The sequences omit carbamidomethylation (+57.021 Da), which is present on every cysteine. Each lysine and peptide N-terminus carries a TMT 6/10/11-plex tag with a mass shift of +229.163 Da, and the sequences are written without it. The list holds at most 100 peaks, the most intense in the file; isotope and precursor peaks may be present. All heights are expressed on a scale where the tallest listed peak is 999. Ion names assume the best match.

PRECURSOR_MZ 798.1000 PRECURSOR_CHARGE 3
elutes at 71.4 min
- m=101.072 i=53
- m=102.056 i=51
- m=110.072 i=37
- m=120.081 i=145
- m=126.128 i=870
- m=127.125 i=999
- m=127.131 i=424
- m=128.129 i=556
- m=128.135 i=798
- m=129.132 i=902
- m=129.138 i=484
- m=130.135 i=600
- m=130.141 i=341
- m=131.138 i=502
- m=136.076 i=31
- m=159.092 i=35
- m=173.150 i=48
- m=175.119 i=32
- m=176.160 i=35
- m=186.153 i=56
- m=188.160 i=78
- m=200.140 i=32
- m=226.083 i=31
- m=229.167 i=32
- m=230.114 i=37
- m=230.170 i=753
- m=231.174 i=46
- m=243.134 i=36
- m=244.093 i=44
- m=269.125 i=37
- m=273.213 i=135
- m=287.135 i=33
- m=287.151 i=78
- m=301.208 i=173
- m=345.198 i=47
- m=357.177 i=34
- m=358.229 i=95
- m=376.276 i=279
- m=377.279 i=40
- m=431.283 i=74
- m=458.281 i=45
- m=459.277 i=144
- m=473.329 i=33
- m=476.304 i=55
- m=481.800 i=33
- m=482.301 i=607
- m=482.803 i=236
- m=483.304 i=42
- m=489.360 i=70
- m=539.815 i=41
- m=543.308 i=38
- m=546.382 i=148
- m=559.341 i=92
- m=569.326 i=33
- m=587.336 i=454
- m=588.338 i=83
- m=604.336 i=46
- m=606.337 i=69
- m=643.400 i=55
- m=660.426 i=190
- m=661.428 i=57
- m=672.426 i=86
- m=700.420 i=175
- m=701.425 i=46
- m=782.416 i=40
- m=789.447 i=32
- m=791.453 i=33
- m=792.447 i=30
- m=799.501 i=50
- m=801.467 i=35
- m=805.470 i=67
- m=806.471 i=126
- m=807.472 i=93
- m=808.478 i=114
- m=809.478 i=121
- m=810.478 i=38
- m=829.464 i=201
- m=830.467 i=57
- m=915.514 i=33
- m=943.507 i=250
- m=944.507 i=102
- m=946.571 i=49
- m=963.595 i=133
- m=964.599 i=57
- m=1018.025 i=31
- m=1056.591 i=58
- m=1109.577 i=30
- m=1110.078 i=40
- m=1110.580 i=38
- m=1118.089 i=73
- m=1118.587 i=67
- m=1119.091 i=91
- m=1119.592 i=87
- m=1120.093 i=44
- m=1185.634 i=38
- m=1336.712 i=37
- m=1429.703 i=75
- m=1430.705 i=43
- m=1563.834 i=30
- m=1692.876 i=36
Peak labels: 101.072 -> imm(Q), 102.056 -> imm(E), 120.081 -> imm(F), 126.128 -> reporter, 127.125 -> reporter, 127.131 -> reporter, 128.129 -> reporter, 128.135 -> reporter, 129.132 -> reporter, 129.138 -> reporter, 130.135 -> reporter, 130.141 -> reporter, 131.138 -> reporter, 226.083 -> internal EN-H2O, 230.114 -> internal TQ, 230.170 -> whole tag, 231.174 -> whole tag isotope, 243.134 -> internal IE, 244.093 -> internal EN, 269.125 -> internal GTQ-H2O, 273.213 -> a1, 287.135 -> internal GTQ, 301.208 -> b1, 357.177 -> internal IEN, 358.229 -> b2, 376.276 -> y1, 377.279 -> y1 isotope, 431.283 -> a3, 459.277 -> b3, 482.301 -> y6++, 482.803 -> y6++ isotope, 483.304 -> y6++ 2nd isotope, 489.360 -> y2, 539.815 -> y7++, 546.382 -> y3, 559.341 -> a4, 569.326 -> b4-H2O, 587.336 -> b4, 588.338 -> b4 isotope, 604.336 -> y8++, 643.400 -> y4-NH3, 660.426 -> y4, 661.428 -> y4 isotope, 672.426 -> a5, 700.420 -> b5, 701.425 -> b5 isotope, 782.416 -> y11++, 801.467 -> a6, 829.464 -> b6, 830.467 -> b6 isotope, 915.514 -> a7, 943.507 -> b7, 944.507 -> b7 isotope, 946.571 -> y6-NH3, 963.595 -> y6, 964.599 -> y6 isotope, 1056.591 -> b8, 1185.634 -> b9, 1336.712 -> y9, 1429.703 -> b11, 1430.705 -> b11 isotope, 1563.834 -> y11, 1692.876 -> y12
Top candidate: AGTQIENIEEDFRNGLK
Confidence: 99%
Not ruled out: none
PTMs: only the fixed ones
Chemical formula: C98[13C]8H172N26[15N]2O34
Theoretical neutral mass: 2391.2800 Da
Mass error: -0.8 ppm
Share of listed intensity explained: 86%
Residues whose order the peaks leave open: F12-R13

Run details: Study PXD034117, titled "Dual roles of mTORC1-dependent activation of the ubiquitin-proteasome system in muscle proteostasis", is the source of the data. Organism of origin: Mus musculus. Sample conditions: material: skeletal muscle. The protease used was trypsin. Spectra were acquired on Q Exactive HF.